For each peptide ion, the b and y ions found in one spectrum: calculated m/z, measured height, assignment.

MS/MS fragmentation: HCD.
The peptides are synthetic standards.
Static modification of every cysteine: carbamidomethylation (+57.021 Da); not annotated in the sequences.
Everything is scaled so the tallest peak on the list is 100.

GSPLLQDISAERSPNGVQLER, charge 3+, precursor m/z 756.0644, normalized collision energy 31
145.061  2 b2;
175.119  18 y1;
242.114  6 b3;
304.162  2 y2;
355.198  10 b4;
468.282  6 b5;
545.304  3 y4;
578.315  9 y10^2;
642.836  3 y11^2;
678.355  9 y12^2;
721.871  33 y13^2;
778.413  49 y14^2;
835.926  58 y15^2;
899.956  95 y16^2;
912.490  10 y8;
956.498  100 y17^2;
999.522  9 y9;
1013.040  30 y18^2;
1061.566  12 y19^2

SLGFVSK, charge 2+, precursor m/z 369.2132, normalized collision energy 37
147.113  30 y1;
201.123  13 b2;
234.145  100 y2;
258.145  5 b3;
333.213  23 y3;
480.282  4 y4;
537.303  20 y5

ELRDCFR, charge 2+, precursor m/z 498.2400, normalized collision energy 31
175.119  24 y1;
322.187  6 y2;
377.177  2 y5^2;
399.235  5 b3;
433.719  100 y6^2;
482.218  32 y3;
514.262  20 b4;
597.245  25 y4;
674.293  9 b5;
821.361  10 b6

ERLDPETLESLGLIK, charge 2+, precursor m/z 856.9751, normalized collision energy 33
147.113  25 y1;
260.197  28 y2;
286.151  4 b2;
373.281  6 y3;
399.235  2 b3;
421.206  2 b7^2;
430.302  18 y4;
477.748  4 b8^2;
514.262  100 b4;
542.269  11 b9^2;
543.386  5 y5;
585.786  12 b10^2;
600.348  2 y11^2;
630.419  11 y6;
670.838  15 b12^2;
727.380  3 b13^2;
740.357  8 b6;
759.461  4 y7;
792.454  6 y14^2;
841.405  7 b7;
872.545  2 y8;
954.489  9 b8;
973.593  4 y9;
1083.532  14 b9;
1170.564  12 b10;
1199.688  40 y11;
1283.648  7 b11;
1314.715  2 y12;
1340.669  34 b12;
1427.799  2 y13;
1453.753  24 b13;
1566.837  7 b14

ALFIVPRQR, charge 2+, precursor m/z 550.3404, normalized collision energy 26
175.119  44 y1;
185.128  30 b2;
278.669  11 y4^2;
303.178  8 y2;
332.197  88 b3;
384.746  8 y6^2;
445.281  42 b4;
458.280  62 y7^2;
514.822  9 y8^2;
544.349  24 b5;
556.331  100 y4;
655.400  32 y5;
768.484  22 y6;
915.552  21 y7;
925.562  38 b8

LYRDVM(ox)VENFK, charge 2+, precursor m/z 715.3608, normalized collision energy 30
147.113  100 y1;
294.181  78 y2;
397.697  10 b6^2;
408.224  46 y3;
511.752  10 b8^2;
537.267  58 y4;
548.283  10 b4;
568.774  10 b9^2;
642.308  25 b10^2;
794.387  35 b6;
893.455  37 b7;
1022.498  64 b8;
1136.541  80 b9;
1283.609  40 b10

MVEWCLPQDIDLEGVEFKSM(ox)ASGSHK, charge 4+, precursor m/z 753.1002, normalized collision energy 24
147.113  9 y1;
231.116  22 b2;
360.159  20 b3;
428.225  3 y4;
515.257  3 y5;
546.238  9 b4;
548.266  15 y10^2;
586.294  5 y6;
612.788  18 y11^2;
617.637  5 y17^3;
662.322  17 y12^2;
690.832  86 y13^2;
706.269  23 b5;
731.016  100 y20^3;
755.354  65 y14^2;
768.711  15 y21^3;
811.896  23 y15^2;
819.353  51 b6;
820.362  31 y8;
869.409  75 y16^2;
925.951  14 y17^2;
983.465  28 y18^2;
1047.494  6 y19^2;
1096.020  42 y20^2;
1152.562  3 y21^2;
1159.491  9 b9;
1387.602  8 b11

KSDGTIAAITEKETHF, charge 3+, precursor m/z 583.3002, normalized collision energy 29
166.086  64 y1;
216.134  9 b2;
303.145  27 y2;
331.161  18 b3;
337.179  27 b7^2;
372.698  18 b8^2;
404.193  27 y3;
446.214  55 y7^2;
479.764  9 b10^2;
489.230  9 b5;
502.756  27 y8^2;
533.235  18 y4;
538.275  18 y9^2;
573.793  27 y10^2;
630.335  9 y11^2;
661.330  36 y5;
672.854  9 b13^2;
673.352  55 b7;
709.370  27 y13^2;
723.378  27 b14^2;
744.389  100 b8;
766.883  27 y14^2;
790.373  36 y6;
791.907  27 b15^2;
810.399  100 y15^2;
857.473  27 b9;
891.421  100 y7;
1004.505  18 y8;
1075.542  18 y9;
1146.579  18 y10

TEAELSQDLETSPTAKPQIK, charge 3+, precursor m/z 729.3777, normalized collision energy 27
147.113  3 y1;
231.098  85 b2;
260.197  2 y2;
302.135  28 b3;
431.177  25 b4;
441.774  10 y8^2;
485.308  23 y4;
535.814  6 y10^2;
544.261  8 b5;
600.335  4 y11^2;
613.403  4 y5;
631.293  2 b6;
656.877  8 y12^2;
684.440  2 y6;
714.391  14 y13^2;
778.420  18 y14^2;
785.488  2 y7;
821.936  85 y15^2;
874.379  3 b8;
878.478  54 y16^2;
882.541  20 y8;
942.999  34 y17^2;
969.573  11 y9;
978.518  100 y18^2;
987.463  2 b9;
1043.039  4 y19^2;
1070.620  9 y10;
1199.663  5 y11;
1312.747  2 y12;
1427.774  2 y13

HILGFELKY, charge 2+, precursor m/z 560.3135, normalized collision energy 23
182.081  12 y1;
251.150  64 b2;
310.176  22 y2;
349.187  2 b6^2;
364.234  9 b3;
421.256  2 b4;
423.260  23 y3;
469.777  13 b8^2;
491.784  1 y8^2;
552.303  5 y4;
568.324  5 b5;
697.367  48 b6;
756.393  12 y6;
810.451  100 b7;
869.477  82 y7;
938.546  9 b8;
982.561  17 y8

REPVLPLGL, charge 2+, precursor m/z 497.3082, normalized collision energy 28
132.102  9 y1;
189.123  25 y2;
286.151  1 b2;
298.182  4 b5^2;
302.207  2 y3;
346.708  20 b6^2;
399.260  31 y4;
403.250  1 b7^2;
431.761  3 b8^2;
482.272  9 b4;
512.344  2 y5;
595.356  100 b5;
805.493  32 b7;
862.515  14 b8

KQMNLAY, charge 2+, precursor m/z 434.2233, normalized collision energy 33
182.081  100 y1;
251.626  1 b4^2;
253.118  13 y2;
257.161  5 b2;
388.201  8 b3;
502.244  33 b4;
615.328  44 b5;
686.365  15 b6